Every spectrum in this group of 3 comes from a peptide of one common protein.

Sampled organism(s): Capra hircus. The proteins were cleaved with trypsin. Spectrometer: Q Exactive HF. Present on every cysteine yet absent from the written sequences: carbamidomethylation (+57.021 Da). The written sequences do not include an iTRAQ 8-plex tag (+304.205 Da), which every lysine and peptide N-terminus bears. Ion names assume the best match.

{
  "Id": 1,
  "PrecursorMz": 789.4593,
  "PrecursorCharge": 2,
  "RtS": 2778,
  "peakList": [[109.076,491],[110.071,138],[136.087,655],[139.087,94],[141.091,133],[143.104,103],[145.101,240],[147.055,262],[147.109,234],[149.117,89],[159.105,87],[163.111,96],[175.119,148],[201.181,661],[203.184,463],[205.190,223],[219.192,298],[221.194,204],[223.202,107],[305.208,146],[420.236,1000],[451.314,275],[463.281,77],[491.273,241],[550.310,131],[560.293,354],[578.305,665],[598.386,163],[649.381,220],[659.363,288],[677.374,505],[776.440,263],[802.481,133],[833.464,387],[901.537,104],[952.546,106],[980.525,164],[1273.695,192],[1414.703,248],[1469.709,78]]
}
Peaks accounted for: [(420.236, "b1+"), (451.314, "y1+"), (463.281, "a2+"), (491.273, "b2+"), (550.310, "a3+"), (560.293, "b3-H2O+"), (578.305, "b3+"), (598.386, "y2+"), (649.381, "a4+"), (659.363, "b4-H2O+"), (677.374, "b4+"), (776.440, "b5+"), (802.481, "y4+"), (833.464, "b6+"), (901.537, "y5+"), (980.525, "b7+")]
Proposed peptide: DASVVGFFK [secure, 99%]

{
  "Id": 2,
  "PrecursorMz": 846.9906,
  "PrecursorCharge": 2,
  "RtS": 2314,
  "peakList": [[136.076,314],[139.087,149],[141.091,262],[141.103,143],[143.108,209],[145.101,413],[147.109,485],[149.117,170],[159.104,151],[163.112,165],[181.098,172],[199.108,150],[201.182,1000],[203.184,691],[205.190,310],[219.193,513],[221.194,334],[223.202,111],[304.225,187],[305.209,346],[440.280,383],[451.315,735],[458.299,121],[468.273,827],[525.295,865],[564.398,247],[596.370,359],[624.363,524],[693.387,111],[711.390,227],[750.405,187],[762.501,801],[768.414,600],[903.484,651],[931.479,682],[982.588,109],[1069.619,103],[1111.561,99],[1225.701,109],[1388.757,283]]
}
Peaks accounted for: [(136.076, "immonium Y"), (181.098, "internal PT-H2O"), (199.108, "internal PT"), (305.209, "tag ion"), (440.280, "a1+"), (451.315, "y1+"), (468.273, "b1+"), (525.295, "b2+"), (564.398, "y2+"), (596.370, "a3+"), (624.363, "b3+"), (693.387, "b4-H2O+"), (711.390, "b4+"), (750.405, "b5-H2O+"), (762.501, "y4+"), (768.414, "b5+"), (903.484, "a6+"), (931.479, "b6+"), (982.588, "y6+"), (1069.619, "y7+"), (1111.561, "b8-H2O+"), (1225.701, "y9+")]
Proposed peptide: YGVSGYPTLK [secure, 99%]

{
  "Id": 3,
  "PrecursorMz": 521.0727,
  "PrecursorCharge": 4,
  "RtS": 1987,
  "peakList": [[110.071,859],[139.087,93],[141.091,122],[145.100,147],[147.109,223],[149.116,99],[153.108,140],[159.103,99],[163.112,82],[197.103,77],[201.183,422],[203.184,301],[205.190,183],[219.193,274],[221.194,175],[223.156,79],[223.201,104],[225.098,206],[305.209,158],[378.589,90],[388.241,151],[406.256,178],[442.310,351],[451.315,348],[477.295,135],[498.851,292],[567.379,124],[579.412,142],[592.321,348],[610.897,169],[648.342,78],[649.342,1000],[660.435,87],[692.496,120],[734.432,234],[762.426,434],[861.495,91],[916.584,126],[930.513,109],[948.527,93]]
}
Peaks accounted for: [(110.071, "immonium H"), (197.103, "internal SH-CO"), (225.098, "internal SH"), (305.209, "tag ion"), (378.589, "y4+++"), (406.256, "b1+"), (442.310, "y2++"), (451.315, "y1+"), (477.295, "b2+"), (498.851, "y3++"), (567.379, "y4++"), (592.321, "b3+"), (610.897, "y5++"), (649.342, "b4+"), (660.435, "y6++"), (734.432, "a5+"), (762.426, "b5+"), (861.495, "b6+"), (930.513, "b7-H2O+"), (948.527, "b7+")]
Proposed peptide: TADGIVSHLKK [secure, 99%]

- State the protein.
  Protein disulfide-isomerase (Pdia3, D3K382).

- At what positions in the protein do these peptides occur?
  YGVSGYPTLK (95-104), TADGIVSHLKK (120-130), DASVVGFFK (153-161).

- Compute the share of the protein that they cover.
  30 of 505 residues, which is 6%.